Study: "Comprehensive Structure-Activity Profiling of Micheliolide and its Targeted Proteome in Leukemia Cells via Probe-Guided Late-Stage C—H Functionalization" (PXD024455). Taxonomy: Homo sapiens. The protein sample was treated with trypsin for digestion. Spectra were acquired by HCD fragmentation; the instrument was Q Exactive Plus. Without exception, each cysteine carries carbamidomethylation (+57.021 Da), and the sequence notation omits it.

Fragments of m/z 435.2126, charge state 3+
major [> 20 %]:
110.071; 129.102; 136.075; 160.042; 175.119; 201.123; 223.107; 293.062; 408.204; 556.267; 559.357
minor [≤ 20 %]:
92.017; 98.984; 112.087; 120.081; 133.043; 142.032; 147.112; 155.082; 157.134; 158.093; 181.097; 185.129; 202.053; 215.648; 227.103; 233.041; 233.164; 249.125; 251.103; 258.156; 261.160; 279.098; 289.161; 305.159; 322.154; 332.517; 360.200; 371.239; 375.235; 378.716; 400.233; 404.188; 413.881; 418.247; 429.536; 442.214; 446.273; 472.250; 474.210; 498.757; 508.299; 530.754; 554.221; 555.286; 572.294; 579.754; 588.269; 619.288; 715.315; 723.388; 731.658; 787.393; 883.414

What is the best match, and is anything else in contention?
KDLCNTHLM[Oxidation]R
Probability: 0.99

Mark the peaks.
  110.071 imm(H)
  112.087 imm(R-NH3)
  133.043 imm(C(cam))
  158.093 y1-NH3
  175.119 y1
  227.103 b2-NH3
  258.156 y2-CH4SO
  322.154 y2
  371.239 y3-CH4SO
  413.881 precursor-CH4SO+++
  429.536 precursor-NH3+++
  442.214 y7-CH4SO++
  474.210 y7++
  498.757 y8-CH4SO++
  508.299 y4-CH4SO
  530.754 y8++
  556.267 y9-CH4SO++
  572.294 y4
  579.754 y9-NH3++
  588.269 y9++
  715.315 b6-NH3
  723.388 y6-CH4SO
  787.393 y6
  883.414 y7-CH4SO

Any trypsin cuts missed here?
Number missed: 1, directly after K1.

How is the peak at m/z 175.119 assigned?
m/z 175.119 = y1; the last residue (R), charge 1+.

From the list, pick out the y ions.
y1, y2, y4, y6, y7, y8 and y9.

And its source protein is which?
DNA-dependent protein kinase catalytic subunit (PRKDC, P78527), residues 1361 to 1370.